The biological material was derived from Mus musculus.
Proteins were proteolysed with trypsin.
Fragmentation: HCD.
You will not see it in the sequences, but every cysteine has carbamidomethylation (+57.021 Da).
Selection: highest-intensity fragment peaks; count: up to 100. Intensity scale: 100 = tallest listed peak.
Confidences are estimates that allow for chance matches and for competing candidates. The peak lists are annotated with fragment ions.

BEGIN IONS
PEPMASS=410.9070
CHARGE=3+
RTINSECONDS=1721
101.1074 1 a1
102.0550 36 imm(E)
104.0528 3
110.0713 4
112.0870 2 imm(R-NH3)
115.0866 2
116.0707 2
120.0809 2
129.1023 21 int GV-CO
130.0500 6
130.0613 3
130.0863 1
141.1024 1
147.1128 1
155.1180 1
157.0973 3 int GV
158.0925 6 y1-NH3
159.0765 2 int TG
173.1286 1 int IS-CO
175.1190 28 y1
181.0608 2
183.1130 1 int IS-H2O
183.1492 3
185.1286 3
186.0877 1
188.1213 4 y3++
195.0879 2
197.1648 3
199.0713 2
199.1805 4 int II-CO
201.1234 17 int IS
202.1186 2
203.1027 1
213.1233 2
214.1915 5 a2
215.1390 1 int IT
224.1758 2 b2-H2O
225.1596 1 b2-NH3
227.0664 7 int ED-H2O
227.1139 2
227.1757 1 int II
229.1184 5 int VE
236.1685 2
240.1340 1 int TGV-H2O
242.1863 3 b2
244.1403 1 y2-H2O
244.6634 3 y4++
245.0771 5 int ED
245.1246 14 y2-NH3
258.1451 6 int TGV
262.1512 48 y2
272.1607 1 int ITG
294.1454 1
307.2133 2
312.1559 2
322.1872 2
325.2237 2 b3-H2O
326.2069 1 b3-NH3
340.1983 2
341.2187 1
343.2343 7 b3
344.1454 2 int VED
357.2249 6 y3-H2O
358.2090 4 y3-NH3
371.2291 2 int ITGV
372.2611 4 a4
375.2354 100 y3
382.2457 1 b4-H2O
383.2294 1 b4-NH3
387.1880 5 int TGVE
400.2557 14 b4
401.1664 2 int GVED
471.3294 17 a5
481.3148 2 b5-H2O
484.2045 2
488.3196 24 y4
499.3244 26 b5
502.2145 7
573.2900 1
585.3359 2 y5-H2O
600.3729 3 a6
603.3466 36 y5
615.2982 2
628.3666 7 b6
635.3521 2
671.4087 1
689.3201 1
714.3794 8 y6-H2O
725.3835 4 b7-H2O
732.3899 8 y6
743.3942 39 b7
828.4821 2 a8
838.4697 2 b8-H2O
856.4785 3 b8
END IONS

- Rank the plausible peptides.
  KITGVEDIISR
Posterior probability: 0.99

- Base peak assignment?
  The ion at m/z 375.2354 is y3, corresponding to the last 3 residues (ISR), charge 1+.